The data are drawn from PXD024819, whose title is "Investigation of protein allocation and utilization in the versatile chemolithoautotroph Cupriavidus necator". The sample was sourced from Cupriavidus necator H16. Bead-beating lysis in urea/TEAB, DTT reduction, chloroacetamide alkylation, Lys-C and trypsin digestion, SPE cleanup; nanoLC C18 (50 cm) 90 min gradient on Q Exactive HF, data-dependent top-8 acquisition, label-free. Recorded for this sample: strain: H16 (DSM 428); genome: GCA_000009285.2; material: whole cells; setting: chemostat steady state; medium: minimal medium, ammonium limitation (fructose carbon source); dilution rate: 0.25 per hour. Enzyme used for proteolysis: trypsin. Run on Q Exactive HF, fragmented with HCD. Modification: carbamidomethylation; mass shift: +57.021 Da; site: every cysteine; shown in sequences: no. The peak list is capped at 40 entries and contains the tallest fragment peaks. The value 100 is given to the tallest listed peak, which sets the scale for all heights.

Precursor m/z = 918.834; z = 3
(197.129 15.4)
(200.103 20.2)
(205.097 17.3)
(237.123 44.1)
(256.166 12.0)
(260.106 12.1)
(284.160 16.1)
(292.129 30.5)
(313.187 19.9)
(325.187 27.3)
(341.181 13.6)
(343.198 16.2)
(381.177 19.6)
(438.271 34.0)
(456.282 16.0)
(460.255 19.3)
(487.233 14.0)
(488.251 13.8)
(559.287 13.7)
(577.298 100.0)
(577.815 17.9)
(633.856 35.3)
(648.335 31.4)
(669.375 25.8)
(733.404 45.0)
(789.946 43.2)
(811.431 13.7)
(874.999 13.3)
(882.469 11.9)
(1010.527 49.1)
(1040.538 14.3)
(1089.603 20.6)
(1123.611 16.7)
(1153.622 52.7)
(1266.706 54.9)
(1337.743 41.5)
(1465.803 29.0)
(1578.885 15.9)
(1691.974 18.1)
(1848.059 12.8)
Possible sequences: {"ALASIPSRDELIAQLLGVMQAPVSGFA": "50%", "ALASIPSRDELLAQLLGVMQAPVSGFA": "50%"}
Precursor neutral mass: 2753.480 Da
Ion assignments for the first candidate:
  197.129 int. PV
  200.103 int. AQ
  205.097 int. GF
  237.123 y2
  256.166 b3
  260.106 int. MQ
  284.160 int. PVS
  292.129 int. SGF
  313.187 int. IAQ
  325.187 b4-H2O
  341.181 int. PVSG
  343.198 b4
  381.177 y4
  438.271 b5-H2O
  456.282 b5
  488.251 int. PVSGF
  559.287 y6-H2O
  577.298 y6
  633.856 b12++
  648.335 y7
  669.375 b13++
  733.404 b14++
  789.946 b15++
  874.999 b17++
  1040.538 b10
  1089.603 b21++
  1153.622 b11
  1266.706 b12
  1337.743 b13
  1465.803 b14
  1578.885 b15
  1691.974 b16
  1848.059 b18